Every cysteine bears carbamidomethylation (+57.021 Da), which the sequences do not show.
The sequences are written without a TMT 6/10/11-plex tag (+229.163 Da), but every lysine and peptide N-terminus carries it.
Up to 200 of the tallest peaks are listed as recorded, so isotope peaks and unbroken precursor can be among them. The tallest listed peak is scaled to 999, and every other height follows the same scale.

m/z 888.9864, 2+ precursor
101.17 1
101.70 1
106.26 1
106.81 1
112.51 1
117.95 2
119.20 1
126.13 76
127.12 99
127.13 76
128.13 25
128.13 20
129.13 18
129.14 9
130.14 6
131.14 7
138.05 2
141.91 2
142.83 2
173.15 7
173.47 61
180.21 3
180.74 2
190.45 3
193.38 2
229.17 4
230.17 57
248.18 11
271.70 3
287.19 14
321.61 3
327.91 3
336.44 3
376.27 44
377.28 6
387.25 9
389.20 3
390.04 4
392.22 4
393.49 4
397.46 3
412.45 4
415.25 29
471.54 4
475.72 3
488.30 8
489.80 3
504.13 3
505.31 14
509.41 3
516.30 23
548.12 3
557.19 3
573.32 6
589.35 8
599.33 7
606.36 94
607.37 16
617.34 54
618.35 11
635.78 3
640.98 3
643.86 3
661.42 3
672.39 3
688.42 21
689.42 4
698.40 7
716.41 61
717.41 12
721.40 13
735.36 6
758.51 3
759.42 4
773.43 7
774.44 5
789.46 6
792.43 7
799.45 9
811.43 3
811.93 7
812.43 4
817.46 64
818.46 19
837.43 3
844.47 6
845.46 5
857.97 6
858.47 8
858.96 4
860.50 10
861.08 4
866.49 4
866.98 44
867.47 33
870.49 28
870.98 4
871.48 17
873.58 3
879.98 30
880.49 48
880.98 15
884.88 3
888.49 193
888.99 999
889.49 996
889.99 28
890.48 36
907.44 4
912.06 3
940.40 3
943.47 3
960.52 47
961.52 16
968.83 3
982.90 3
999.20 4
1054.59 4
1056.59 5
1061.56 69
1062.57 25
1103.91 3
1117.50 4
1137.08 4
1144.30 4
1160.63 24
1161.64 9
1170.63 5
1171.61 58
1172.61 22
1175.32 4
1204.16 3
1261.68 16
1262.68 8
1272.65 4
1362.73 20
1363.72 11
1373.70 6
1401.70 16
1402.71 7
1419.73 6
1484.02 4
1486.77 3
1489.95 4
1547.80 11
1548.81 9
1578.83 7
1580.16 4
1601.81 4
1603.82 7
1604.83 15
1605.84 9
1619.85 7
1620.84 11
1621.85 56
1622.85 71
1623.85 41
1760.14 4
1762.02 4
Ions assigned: y1 = 376.27, y2 = 505.31, y3 = 606.36, y4 = 721.40, y5 = 792.43, y7 = 960.52, y8 = 1061.56, y9 = 1160.63, y10 = 1261.68, y11 = 1362.73, b1 = 287.19, b2 = 415.25, b3 = 516.30, b4 = 617.34, b5 = 716.41, b6 = 817.46, b9 = 1056.59, b10 = 1171.61, b11 = 1272.65, b12 = 1401.70, b4-H2O = 599.33, b5-H2O = 698.40, b6-H2O = 799.45, b7-H2O = 870.49, a2 = 387.25, a3 = 488.30, a4 = 589.35, a5 = 688.42, a6 = 789.46, a12 = 1373.70, precursor-H2O++ = 879.98, precursor++ = 888.99, cleaved tag = 230.17, reporter = 126.13, reporter = 127.12, reporter = 127.13, reporter = 128.13, reporter = 128.13, reporter = 129.13, reporter = 129.14, reporter = 130.14, reporter = 131.14, y1 iso1 = 377.28, y3 iso1 = 607.37, b4 iso1 = 618.35, a5 iso1 = 689.42, b5 iso1 = 717.41, b6 iso1 = 818.46, precursor-H2O++ iso1 = 880.49, precursor++ iso1 = 889.49, precursor++ iso2 = 889.99, y7 iso1 = 961.52, y8 iso1 = 1062.57, y9 iso1 = 1161.64, b10 iso1 = 1172.61, y10 iso1 = 1262.68, y11 iso1 = 1363.72, b12 iso1 = 1402.71
Peptide: GQTTVTAPADTEK [very strong]
Modifications: only the fixed ones | Formula: C70[13C]8H131N17[15N]2O27 | Calculated mass: 1775.9671 Da | Matched intensity: 78% | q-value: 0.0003 | Protein: ATPase-like protein (CTHT_0069260, G0SHA0) | Species: Chaetomium thermophilum | Residues the ladder does not order: A7-P8

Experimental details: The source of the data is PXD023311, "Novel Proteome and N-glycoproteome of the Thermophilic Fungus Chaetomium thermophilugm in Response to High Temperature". Sampled organism(s): Thermochaetoides thermophila. Sample conditions: strain: CGMCC 3.17990; material: mycelium; medium: CCM medium; time: 3 days growth; temperature: 30, 50 and 55 °C mixed in one TMT set; fraction: 8. Proteolytic enzyme: trypsin. Spectra were acquired by HCD fragmentation; the instrument was Q Exactive Plus.